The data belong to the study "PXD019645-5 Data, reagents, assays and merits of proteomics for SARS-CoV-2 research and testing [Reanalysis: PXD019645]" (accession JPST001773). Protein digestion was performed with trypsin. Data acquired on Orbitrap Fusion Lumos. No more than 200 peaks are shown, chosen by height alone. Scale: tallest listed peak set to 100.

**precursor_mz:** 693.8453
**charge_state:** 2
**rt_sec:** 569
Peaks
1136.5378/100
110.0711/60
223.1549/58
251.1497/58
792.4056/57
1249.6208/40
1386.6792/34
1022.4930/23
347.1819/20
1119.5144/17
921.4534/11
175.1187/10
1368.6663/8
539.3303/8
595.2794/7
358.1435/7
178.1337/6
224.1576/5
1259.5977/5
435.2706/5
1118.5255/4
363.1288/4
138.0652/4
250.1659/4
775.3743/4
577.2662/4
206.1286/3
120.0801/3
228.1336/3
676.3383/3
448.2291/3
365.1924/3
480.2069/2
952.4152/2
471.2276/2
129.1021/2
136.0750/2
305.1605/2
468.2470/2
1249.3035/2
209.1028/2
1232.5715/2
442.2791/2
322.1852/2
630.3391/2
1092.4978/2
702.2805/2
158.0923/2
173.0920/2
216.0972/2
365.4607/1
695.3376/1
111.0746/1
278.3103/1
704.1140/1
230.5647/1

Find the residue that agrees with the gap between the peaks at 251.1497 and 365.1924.
The match is asparagine (N): gap 114.0427, residue mass 114.0429.

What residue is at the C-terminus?
The residue is arginine (R).

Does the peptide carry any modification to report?
Nope.

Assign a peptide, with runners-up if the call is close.
HLNTEPMEIFR
Assignment confidence: firm, 99%
Lower-ranked matches: none in contention

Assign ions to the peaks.
175.1187 [y1] | 322.1852 [y2] | 435.2706 [y3] | 792.4056 [y6] | 921.4534 [y7] | 1022.4930 [y8] | 1136.5378 [y9] | 1249.6208 [y10] | 251.1497 [b2] | 365.1924 [b3] | 595.2794 [b5] | 952.4152 [b8] | 158.0923 [y1-17] | 305.1605 [y2-17] | 775.3743 [y6-17] | 1118.5255 [y9-18] | 1119.5144 [y9-17] | 347.1819 [b3-18] | 448.2291 [b4-18] | 577.2662 [b5-18] | 223.1549 [a2] | 1386.6792 [prec] | 216.0972 [internal NT] | 228.1336 [internal LN] | 358.1435 [internal EPM] | 471.2276 [internal PMEI] | 110.0711 [Imm-H] | 120.0801 [Imm-F] | 111.0746 [Imm-H M+1] | 224.1576 [a2 M+1]

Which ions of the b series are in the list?
b2, b3, b5 and b8.

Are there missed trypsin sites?
Missed sites: 0.

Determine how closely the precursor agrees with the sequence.
The computed m/z is 693.8454; the error is therefore -0.1 ppm.